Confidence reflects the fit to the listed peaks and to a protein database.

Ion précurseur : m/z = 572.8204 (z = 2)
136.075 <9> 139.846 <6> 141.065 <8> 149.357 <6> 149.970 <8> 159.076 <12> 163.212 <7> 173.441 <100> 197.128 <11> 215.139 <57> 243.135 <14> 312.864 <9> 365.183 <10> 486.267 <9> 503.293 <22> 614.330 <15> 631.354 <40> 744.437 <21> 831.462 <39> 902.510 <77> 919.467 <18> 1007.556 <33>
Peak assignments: 503.29: y4; 631.35: y5; 744.44: y6; 831.46: y7; 902.51: y8; 243.14: b2; 486.27: y4-NH3; 614.33: y5-NH3; 215.14: a2; 141.07: internal AS-H2O; 159.08: internal AS
Interpretation: EIASLQNTIR - 99%
Chemical formula: C48H85N15O17 | Theoretical neutral mass: 1143.6248 Da | Explained intensity: 59% | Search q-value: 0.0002 | Source protein: Coiled-coil domain containing 152 (Ccdc152, E9PX14) | Residues: 226-235 | Precursor neutral mass: 1143.626 Da | Order not fixed by the main ion series: E1-I2, N7-R10

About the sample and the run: Sample source (organism): Mus musculus. Immunoprecipitation of SLX/SLXL1 from mouse testis lysate followed by mass spectrometry. Testes from wild type, Slx knockout, Slxl1 knockout and double knockout males were compared to identify interacting proteins. The digestion used trypsin. Fragment ions were generated by HCD.